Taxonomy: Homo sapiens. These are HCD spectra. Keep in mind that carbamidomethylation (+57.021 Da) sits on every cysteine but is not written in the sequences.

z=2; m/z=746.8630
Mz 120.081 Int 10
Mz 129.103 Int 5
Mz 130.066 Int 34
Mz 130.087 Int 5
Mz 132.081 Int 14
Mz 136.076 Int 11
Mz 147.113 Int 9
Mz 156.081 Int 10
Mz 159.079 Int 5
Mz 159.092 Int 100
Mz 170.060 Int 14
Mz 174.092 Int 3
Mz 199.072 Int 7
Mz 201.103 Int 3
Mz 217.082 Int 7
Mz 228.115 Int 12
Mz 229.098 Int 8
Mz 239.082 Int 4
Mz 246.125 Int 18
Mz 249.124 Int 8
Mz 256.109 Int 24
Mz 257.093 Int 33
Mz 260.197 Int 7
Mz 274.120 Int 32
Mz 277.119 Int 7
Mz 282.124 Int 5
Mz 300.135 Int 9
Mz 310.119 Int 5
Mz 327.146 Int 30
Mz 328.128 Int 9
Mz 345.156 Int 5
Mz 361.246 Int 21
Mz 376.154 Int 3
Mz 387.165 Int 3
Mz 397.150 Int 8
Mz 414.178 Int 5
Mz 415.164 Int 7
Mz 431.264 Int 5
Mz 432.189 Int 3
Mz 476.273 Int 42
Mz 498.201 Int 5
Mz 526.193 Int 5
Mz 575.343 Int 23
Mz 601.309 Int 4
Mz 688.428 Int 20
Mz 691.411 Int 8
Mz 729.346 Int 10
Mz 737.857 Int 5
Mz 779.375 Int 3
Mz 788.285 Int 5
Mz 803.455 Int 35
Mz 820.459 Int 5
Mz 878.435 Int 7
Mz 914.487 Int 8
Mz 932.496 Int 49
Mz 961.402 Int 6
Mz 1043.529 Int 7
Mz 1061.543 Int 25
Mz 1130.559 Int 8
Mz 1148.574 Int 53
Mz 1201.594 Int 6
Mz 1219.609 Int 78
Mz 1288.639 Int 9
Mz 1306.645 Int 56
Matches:
#1 WSASEEDLVDTLK (confidence 99%)
Calculated monoisotopic mass: 1491.7093 Da
Mass error: +1.4 ppm
Explained intensity: 71%
Cleavages seen: 12 of 12
From protein: Sorting nexin-7 (SNX7, Q9UNH6)
Species: Homo sapiens
Precursor neutral mass: 1491.711 Da
Ions assigned:
Mz 120.081 Int 10 <?>
Mz 129.103 Int 5 <y1-H2O>
Mz 130.066 Int 34 <?>
Mz 130.087 Int 5 <y1-NH3>
Mz 132.081 Int 14 <?>
Mz 136.076 Int 11 <?>
Mz 147.113 Int 9 <y1>
Mz 156.081 Int 10 <?>
Mz 159.079 Int 5 <?>
Mz 159.092 Int 100 <imm W>
Mz 170.060 Int 14 <?>
Mz 174.092 Int 3 <?>
Mz 199.072 Int 7 <SE-H2O internal>
Mz 201.103 Int 3 <?>
Mz 217.082 Int 7 <SE internal>
Mz 228.115 Int 12 <?>
Mz 229.098 Int 8 <?>
Mz 239.082 Int 4 <?>
Mz 246.125 Int 18 <a2>
Mz 249.124 Int 8 <?>
Mz 256.109 Int 24 <b2-H2O>
Mz 257.093 Int 33 <?>
Mz 260.197 Int 7 <y2>
Mz 274.120 Int 32 <b2>
Mz 277.119 Int 7 <?>
Mz 282.124 Int 5 <?>
Mz 300.135 Int 9 <?>
Mz 310.119 Int 5 <?>
Mz 327.146 Int 30 <b3-H2O>
Mz 328.128 Int 9 <?>
Mz 345.156 Int 5 <b3>
Mz 361.246 Int 21 <y3>
Mz 376.154 Int 3 <?>
Mz 387.165 Int 3 <?>
Mz 397.150 Int 8 <?>
Mz 414.178 Int 5 <b4-H2O>
Mz 415.164 Int 7 <?>
Mz 431.264 Int 5 <?>
Mz 432.189 Int 3 <b4>
Mz 476.273 Int 42 <y4>
Mz 498.201 Int 5 <?>
Mz 526.193 Int 5 <?>
Mz 575.343 Int 23 <y5>
Mz 601.309 Int 4 <y11-H2O++>
Mz 688.428 Int 20 <y6>
Mz 691.411 Int 8 <?>
Mz 729.346 Int 10 <?>
Mz 737.857 Int 5 <parent-H2O++>
Mz 779.375 Int 3 <?>
Mz 788.285 Int 5 <?>
Mz 803.455 Int 35 <y7>
Mz 820.459 Int 5 <?>
Mz 878.435 Int 7 <?>
Mz 914.487 Int 8 <y8-H2O>
Mz 932.496 Int 49 <y8>
Mz 961.402 Int 6 <?>
Mz 1043.529 Int 7 <y9-H2O>
Mz 1061.543 Int 25 <y9>
Mz 1130.559 Int 8 <y10-H2O>
Mz 1148.574 Int 53 <y10>
Mz 1201.594 Int 6 <y11-H2O>
Mz 1219.609 Int 78 <y11>
Mz 1288.639 Int 9 <y12-H2O>
Mz 1306.645 Int 56 <y12>